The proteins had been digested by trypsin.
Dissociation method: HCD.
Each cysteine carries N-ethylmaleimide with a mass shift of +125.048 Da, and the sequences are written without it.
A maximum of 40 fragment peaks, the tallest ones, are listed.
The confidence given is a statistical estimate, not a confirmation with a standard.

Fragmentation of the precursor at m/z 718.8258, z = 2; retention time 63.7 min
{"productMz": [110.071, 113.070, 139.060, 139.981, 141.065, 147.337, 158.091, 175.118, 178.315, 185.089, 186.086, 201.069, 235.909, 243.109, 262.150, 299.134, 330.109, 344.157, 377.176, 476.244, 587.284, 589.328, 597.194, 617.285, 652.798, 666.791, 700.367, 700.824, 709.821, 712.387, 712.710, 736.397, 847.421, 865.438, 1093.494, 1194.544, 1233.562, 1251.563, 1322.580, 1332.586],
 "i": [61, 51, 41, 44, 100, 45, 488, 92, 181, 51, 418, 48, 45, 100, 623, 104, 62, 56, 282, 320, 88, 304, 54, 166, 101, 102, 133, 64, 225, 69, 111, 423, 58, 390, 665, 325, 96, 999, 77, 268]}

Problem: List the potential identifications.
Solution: NAGTCEFLVDSR (confidence 99%)

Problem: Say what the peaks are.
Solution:
1251.563 → y10
1093.494 → y8
262.150 → y2
158.091 → a2
736.397 → y6
186.086 → b2
865.438 → y7
1194.544 → y9
476.244 → y4
589.328 → y5
377.176 → y3
709.821 → prec-H2O++
617.285 → y10-H2O++
652.798 → y11-H2O++
243.109 → b3
1233.562 → y10-H2O
175.118 → y1
330.109 → TC internal
847.421 → y7-H2O
344.157 → b4